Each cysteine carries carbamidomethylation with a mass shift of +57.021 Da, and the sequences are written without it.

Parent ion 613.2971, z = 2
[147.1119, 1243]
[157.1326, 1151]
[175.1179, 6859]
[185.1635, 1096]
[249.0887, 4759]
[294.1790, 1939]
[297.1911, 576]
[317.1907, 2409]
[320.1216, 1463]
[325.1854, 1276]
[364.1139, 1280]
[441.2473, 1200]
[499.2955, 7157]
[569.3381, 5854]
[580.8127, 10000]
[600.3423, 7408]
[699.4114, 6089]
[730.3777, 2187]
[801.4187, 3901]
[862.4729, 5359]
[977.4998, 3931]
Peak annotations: y1 175.1179, b2 249.0887, int. PAGV 325.1854, b3 364.1139, y5 499.2955, y6 600.3423, y7 699.4114, y8 862.4729, y9 977.4998
Call: M(ox)TDYVTPAGVR
Match probability: 0.99
Modified residues: oxidation on M1
Formula: C52H84N14O18S
Calculated mass: 1224.5809 Da
Precursor error: -1.0 ppm
Intensity explained: 57%
Cleavages seen: 6 of 10
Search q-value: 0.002
Neutral mass: 1224.580 Da

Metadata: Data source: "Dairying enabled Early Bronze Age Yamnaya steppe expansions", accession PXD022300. Sample details: organism: Homo sapiens; material: dental calculus (ancient). Proteolysis: trypsin. Spectra were acquired on Q Exactive HF.